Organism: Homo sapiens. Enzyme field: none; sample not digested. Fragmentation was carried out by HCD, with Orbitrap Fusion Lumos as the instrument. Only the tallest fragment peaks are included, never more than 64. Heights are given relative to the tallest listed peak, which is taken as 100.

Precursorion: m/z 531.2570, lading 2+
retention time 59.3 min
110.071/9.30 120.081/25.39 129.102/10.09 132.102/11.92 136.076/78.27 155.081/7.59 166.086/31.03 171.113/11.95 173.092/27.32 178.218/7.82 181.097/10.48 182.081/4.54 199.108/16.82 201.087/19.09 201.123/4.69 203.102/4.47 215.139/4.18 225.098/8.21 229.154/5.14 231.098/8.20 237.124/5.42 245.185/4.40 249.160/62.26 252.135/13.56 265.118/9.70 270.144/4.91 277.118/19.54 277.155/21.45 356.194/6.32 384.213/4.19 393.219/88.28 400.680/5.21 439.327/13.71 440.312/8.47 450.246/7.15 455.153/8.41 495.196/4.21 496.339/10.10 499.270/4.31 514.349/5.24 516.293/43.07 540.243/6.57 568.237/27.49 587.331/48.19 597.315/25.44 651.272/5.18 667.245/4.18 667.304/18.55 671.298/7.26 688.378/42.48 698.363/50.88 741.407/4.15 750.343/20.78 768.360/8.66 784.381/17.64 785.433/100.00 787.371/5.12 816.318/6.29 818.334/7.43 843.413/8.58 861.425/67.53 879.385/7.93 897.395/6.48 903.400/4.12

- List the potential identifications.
  AEYTFRQF (prob. 0.99)

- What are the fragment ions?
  [(136.08, "immonium Y"), (861.43, "y6"), (698.36, "y5"), (166.09, "y1"), (173.09, "a2"), (597.32, "y4"), (120.08, "immonium F"), (277.12, "y2-17"), (201.09, "b2"), (768.36, "b6"), (843.41, "y6-18"), (450.25, "y3")]
Probable co-eluting peptide: SHDDIVTEF (2+), giving b2 225.10, b4 455.15, b5 568.24, b6 667.30, b8 897.40